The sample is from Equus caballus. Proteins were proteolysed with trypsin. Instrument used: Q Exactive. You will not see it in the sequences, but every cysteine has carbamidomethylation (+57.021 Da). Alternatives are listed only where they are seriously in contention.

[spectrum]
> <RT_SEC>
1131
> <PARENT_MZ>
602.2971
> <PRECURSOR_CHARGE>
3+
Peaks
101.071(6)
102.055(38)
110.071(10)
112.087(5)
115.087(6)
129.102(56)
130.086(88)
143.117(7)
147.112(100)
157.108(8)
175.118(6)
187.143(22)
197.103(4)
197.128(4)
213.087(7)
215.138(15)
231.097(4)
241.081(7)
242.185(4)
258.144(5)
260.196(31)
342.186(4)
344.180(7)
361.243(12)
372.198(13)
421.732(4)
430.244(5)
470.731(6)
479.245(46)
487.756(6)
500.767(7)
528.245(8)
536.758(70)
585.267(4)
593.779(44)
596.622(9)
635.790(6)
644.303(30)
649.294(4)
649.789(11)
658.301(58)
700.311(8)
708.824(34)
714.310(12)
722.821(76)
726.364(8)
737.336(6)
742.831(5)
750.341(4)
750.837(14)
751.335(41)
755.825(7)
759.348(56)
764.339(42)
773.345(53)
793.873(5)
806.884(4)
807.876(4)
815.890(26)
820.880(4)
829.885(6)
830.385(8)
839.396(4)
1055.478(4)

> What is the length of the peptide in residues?
The peptide is 16 residues long.

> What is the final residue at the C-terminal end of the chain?
Lysine, written K.

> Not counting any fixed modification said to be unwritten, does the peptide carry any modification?
The answer is no.

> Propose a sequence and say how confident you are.
RGQTSGRVDDNEETIK 99%

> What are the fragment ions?
101.071: imm. Q; 102.055: imm. E; 112.087: imm. R-NH3; 129.102: y1-H2O; 130.086: y1-NH3; 147.112: y1; 187.143: internal TI-CO; 197.103: b2-NH3; 197.128: internal TI-H2O; 213.087: internal ET-H2O; 215.138: internal TI; 231.097: internal ET; 242.185: y2-H2O; 260.196: y2; 342.186: b3; 344.180: internal ETI; 361.243: y3; 372.198: b7 2+; 421.732: b8 2+; 470.731: b9-NH3 2+; 479.245: b9 2+; 528.245: b10-NH3 2+; 536.758: b10 2+; 585.267: b11-NH3 2+; 593.779: b11 2+; 596.622: p-NH3 3+; 649.294: b12-H2O 2+; 649.789: b12-NH3 2+; 658.301: b12 2+; 714.310: b13-NH3 2+; 722.821: b13 2+; 726.364: b7-NH3; 764.339: b14-H2O 2+; 773.345: b14 2+; 815.890: y15-H2O 2+; 820.880: b15-H2O 2+; 829.885: b15 2+; 830.385: y7-H2O; 1055.478: b10-NH3